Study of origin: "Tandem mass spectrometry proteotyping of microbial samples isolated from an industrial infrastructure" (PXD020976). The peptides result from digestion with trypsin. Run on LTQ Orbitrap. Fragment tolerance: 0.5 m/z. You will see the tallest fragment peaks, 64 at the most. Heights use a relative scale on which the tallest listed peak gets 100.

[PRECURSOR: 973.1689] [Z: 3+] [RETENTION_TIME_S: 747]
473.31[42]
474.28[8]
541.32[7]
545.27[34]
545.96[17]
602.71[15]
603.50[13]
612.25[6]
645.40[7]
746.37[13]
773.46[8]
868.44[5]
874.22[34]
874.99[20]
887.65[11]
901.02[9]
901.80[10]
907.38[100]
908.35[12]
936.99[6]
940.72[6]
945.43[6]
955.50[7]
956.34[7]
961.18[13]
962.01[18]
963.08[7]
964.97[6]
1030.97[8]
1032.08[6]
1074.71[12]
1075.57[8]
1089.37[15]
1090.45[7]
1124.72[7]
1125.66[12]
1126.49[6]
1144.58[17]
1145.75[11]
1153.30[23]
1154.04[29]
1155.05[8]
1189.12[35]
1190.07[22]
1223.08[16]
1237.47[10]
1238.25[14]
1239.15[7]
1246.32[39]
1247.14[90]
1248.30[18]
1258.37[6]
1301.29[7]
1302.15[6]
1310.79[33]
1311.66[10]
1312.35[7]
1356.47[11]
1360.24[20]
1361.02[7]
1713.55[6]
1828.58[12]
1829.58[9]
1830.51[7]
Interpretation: VVVKDAGTSSTVLVQNDDGSAQTGDIGKR (prob. 0.99)
Precursor mass error: +2.1 ppm; Observed mass: 2916.485 Da; Residues whose order the peaks leave open: G7-T8, S10-T11, L13-V14, Q15-D17, G19-S20, A21-Q22, G24-D25, I26-R29
Annotated peaks: y4 473.31; y6 645.40; y7 746.37; y9 945.43; y11 1089.37; y11 2+ 545.27; y12 2+ 602.71; y17 2+ 887.65; y18 2+ 936.99; y20 2+ 1030.97; y21 2+ 1074.71; y23 2+ 1154.04; y24 2+ 1189.12; y25 2+ 1246.32; y26 2+ 1310.79; y27 2+ 1360.24; y27 3+ 907.38; b5 541.32; b6 612.25; b12 1144.58; b14 1356.47; b18 1828.58; b25 2+ 1223.08; y25-H2O 2+ 1237.47; y8 or y26 3+ 874.22; y4 M+1 474.28; y11 M+1 1090.45; b12 M+1 1145.75; b18 M+1 1829.58